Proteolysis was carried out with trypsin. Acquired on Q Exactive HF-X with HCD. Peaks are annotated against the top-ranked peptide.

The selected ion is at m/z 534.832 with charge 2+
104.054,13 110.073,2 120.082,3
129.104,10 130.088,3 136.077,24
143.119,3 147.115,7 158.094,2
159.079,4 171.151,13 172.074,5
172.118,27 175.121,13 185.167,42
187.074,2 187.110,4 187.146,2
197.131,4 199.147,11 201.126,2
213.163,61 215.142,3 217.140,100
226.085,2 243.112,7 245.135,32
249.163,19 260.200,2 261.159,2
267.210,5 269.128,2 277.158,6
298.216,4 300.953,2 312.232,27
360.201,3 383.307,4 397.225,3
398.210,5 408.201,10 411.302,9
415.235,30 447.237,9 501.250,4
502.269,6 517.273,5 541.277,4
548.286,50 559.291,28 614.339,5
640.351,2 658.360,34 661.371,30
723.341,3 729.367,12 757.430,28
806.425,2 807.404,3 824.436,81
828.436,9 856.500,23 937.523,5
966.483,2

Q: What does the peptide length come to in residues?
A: Residues: 11.

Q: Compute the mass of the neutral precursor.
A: In daltons, 1067.649, from (m/z − 1.00728) × 2.

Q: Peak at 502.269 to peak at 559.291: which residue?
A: The two peaks differ by 57.022; this matches glycine (G), residue mass 57.021.

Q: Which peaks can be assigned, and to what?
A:
213.163 → b2
185.167 → a2
658.360 → y7
415.235 → y4
757.430 → y8
559.291 → y6
312.232 → b3
856.500 → y9
129.104 → y1-H2O
411.302 → b4
147.115 → y1
502.269 → y5
398.210 → y4-NH3
383.307 → a4
298.216 → int(VVV)
541.277 → y6-H2O
130.088 → y1-NH3
397.225 → y4-H2O
269.128 → int(PGN)
261.159 → y2
640.351 → y7-H2O

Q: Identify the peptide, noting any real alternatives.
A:
#1 VLVVVGSPGNK (99%)
Apparently also in the isolation window: NGAVDIYYR [z=2] - b2 172.074, y1 175.121, b3 243.112, y3 501.250, y4 614.339, y5 729.367, y6 828.436